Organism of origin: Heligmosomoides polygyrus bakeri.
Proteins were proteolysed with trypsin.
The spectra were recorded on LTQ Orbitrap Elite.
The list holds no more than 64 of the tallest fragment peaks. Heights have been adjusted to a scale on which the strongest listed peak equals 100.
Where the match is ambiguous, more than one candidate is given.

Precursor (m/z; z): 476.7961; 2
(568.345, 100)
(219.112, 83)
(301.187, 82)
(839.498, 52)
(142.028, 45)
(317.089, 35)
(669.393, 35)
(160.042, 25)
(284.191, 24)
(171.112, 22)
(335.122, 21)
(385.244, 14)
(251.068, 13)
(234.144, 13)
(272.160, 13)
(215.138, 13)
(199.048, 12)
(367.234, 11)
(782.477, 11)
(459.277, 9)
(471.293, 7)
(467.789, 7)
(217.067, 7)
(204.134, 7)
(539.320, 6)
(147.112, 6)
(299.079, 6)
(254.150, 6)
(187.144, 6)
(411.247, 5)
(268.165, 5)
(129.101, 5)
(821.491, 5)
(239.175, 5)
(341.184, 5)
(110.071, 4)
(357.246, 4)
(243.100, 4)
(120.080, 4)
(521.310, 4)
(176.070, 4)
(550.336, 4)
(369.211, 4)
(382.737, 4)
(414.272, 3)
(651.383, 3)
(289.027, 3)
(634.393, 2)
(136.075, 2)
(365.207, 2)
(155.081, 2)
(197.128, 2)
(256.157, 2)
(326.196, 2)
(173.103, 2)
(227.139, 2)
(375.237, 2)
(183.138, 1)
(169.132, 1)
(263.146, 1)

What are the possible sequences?
IGLTPGLPGK
Probability: 99%
Next best: none found

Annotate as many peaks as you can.
147.112 (y1), 204.134 (y2), 301.187 (y3), 414.272 (y4), 471.293 (y5), 568.345 (y6), 669.393 (y7), 782.477 (y8), 839.498 (y9), 171.112 (b2), 385.244 (b4), 539.320 (b6), 129.101 (y1-H2O), 651.383 (y7-H2O), 326.196 (y7-H2O(2+)), 382.737 (y8-H2O(2+)), 821.491 (y9-H2O), 411.247 (y9-H2O(2+)), 367.234 (b4-H2O), 521.310 (b6-H2O), 634.393 (b7-H2O), 467.789 (p-H2O(2+)), 155.081 (int PG), 187.144 (int LT-CO), 197.128 (int LT-H2O), 215.138 (int LT), 254.150 (int GLT-H2O), 268.165 (int PGL), 272.160 (int GLT), 369.211 (int GLTP)